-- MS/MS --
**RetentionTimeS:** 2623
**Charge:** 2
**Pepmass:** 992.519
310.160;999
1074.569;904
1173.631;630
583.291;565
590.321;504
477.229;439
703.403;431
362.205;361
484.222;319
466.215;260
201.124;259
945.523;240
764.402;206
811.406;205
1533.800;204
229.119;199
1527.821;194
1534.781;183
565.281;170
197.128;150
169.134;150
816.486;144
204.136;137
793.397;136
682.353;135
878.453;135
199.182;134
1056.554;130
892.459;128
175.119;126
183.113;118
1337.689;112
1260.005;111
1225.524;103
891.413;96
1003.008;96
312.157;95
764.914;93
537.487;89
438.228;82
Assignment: EVVEK[Biotin]VEEIIIDGTGK
ID confidence: very likely, 90%
Other candidates: none
Intensity explained: 69% | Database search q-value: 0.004 | Observed mass: 1983.023 Da | Order taken from the database: E1-V2, V3-E4, G13-T14, G15-K16
Peak identities:
204.136	y_2 +GK
362.205	y_4 +GT
477.229	y_5 +D
590.321	y_6 +I
703.403	y_7 +I
816.486	y_8 +I
945.523	y_9 +E
1074.569	y_10 +E
1173.631	y_11 +V
1527.821	y_12 +K[Biotin]
764.402	y_12++
878.453	y_14++ +VE
229.119	b_2 +EV
811.406	b_5 +VEK[Biotin]
1056.554	y_10-H2O
793.397	b_5-H2O
892.459	b_6-H2O
201.124	a_2
466.215	internal EK[Biotin]-H2O
484.222	internal EK[Biotin]
565.281	internal VEK[Biotin]-H2O
583.291	internal VEK[Biotin]

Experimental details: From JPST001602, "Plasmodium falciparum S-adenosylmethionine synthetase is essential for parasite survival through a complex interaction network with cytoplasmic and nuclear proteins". Conditions of this sample: organism: Plasmodium falciparum; strain: NF54; extract: streptavidin pull-down of biotinylated proteins; method: nanoLC-MS/MS Orbitrap Exploris 480 DDA positive mode. The digest was prepared with trypsin. The fragments were produced by HCD.